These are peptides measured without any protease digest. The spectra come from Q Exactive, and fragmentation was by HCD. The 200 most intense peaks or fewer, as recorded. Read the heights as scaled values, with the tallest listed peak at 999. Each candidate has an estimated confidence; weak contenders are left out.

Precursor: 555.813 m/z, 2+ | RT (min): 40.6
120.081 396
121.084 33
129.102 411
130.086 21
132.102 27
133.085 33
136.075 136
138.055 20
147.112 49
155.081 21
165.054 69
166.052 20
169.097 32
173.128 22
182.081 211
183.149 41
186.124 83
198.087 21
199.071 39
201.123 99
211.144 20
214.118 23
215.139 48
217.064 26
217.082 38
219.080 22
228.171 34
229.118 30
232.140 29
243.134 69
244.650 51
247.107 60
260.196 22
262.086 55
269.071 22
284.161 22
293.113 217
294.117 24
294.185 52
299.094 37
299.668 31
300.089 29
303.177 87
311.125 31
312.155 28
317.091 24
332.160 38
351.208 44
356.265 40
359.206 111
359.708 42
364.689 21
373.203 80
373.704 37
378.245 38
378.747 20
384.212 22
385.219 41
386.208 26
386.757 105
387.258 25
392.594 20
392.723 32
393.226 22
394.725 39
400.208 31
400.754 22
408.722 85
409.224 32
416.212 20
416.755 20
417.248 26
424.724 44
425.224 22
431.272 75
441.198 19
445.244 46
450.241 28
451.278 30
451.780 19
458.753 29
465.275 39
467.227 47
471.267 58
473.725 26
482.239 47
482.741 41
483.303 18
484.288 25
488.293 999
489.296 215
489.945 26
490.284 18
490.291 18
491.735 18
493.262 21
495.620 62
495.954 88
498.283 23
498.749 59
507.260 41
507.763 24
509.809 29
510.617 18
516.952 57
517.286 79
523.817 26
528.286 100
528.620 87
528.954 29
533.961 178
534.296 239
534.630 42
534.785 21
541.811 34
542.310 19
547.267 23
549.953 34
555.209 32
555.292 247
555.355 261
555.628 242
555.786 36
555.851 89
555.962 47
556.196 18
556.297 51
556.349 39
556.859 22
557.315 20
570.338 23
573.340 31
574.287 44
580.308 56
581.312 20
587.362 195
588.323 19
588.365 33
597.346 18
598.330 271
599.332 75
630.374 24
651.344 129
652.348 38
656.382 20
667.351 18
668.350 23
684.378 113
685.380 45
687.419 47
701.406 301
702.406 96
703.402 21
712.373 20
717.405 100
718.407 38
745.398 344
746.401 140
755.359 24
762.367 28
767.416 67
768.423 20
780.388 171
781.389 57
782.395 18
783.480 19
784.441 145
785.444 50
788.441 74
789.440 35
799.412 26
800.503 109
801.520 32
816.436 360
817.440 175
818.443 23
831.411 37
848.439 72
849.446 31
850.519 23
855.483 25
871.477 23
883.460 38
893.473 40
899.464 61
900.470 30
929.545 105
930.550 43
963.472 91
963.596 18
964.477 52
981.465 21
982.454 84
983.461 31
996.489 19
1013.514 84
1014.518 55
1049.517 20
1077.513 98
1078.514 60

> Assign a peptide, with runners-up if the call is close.
KVKPSFLEY (prob. 98%)

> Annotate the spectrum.
imm(F): 120.08
imm(F) isotope: 121.08
imm(Y): 136.08
y1: 182.08
b2-NH3: 211.14
b2: 228.17
y2-H2O: 293.11
y2-H2O isotope: 294.12
y2: 311.13
b3: 356.27
b7++: 400.75
b8++: 465.28
b6: 687.42
y6: 755.36
b7-NH3: 783.48
b7: 800.50
y7: 883.46
b8: 929.55
b8 isotope: 930.55

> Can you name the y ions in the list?
y1, y2, y6 and y7.

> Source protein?
Membrane-bound glycerophospholipid O-acyltransferase 1 (MBOAT1, Q6ZNC8), residues 177 to 185.

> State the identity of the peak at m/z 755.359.
The ion y6 accounts for m/z 755.359: the last 6 residues (PSFLEY), charge 1+.

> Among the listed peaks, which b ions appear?
b2, b3, b6, b7 and b8.